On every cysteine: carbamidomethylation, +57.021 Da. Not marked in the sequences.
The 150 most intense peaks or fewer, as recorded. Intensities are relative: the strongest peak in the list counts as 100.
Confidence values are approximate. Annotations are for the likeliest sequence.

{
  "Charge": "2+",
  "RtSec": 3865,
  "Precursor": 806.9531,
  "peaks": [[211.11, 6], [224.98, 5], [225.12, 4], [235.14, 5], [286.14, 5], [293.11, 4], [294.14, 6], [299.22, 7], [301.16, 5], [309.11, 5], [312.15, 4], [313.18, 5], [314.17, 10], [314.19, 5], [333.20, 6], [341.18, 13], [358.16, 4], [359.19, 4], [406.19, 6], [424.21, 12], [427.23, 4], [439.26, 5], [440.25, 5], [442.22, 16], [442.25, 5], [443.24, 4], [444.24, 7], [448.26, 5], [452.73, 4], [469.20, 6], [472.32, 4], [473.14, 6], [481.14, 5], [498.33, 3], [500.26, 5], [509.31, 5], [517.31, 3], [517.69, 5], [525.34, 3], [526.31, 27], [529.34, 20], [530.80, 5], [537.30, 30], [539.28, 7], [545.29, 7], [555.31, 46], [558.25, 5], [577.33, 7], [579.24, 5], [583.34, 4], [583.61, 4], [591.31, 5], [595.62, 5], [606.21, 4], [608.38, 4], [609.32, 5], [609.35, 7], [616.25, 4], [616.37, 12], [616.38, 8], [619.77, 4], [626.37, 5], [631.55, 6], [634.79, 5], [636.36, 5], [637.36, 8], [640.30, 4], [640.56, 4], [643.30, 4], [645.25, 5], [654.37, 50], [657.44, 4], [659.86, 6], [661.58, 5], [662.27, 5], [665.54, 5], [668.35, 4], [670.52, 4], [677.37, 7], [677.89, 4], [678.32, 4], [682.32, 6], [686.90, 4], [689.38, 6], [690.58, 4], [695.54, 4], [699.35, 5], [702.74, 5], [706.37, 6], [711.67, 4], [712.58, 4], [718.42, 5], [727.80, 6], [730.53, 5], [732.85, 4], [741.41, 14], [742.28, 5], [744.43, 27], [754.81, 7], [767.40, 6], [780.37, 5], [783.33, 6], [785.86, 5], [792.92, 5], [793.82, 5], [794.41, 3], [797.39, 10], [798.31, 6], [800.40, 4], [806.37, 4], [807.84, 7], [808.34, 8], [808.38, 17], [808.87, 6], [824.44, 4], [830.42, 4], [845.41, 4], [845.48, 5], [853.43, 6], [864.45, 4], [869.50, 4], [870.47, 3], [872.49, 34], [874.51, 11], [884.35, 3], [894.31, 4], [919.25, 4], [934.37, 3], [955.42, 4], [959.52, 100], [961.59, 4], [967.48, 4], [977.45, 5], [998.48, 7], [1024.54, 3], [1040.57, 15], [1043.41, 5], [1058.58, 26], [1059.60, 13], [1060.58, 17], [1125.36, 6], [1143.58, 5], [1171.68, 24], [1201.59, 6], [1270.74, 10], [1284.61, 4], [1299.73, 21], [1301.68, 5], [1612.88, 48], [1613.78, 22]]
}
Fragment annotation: b2-H2O at 225.12; internal-LAQ at 313.18; b3 at 314.17; b4-H2O at 424.21; b4 at 442.22; y4 at 472.32; y5 at 529.34; b5-H2O at 537.30; b5 at 555.31; y11-H2O++ at 577.33; y6 at 616.38; b6-H2O at 636.36; b6-NH3 at 637.36; b6 at 654.37; y13-NH3++ at 677.37; b7 at 741.41; y7 at 744.43; y8 at 872.49; y9 at 959.52; y10-H2O at 1040.57; y10 at 1058.58; y11 at 1171.68; y12 at 1299.73; parent at 1612.88
Potential peptides:
- ELAQLVSQQSGLIAR (0.99)
Mods: none
Monoisotopic mass: 1611.8944 Da
Taxon: Bos taurus

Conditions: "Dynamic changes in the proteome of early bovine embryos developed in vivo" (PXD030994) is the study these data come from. Source species: Bos taurus. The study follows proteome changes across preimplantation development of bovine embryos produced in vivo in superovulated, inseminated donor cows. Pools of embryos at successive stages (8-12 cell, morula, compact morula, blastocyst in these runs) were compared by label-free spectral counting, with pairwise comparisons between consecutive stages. Sample details: strain: Holstein (donor dams); material: pooled embryos; setting: developed in vivo; time: blastocyst. Proteins were subjected to digestion with trypsin. These spectra were measured on timsTOF Pro.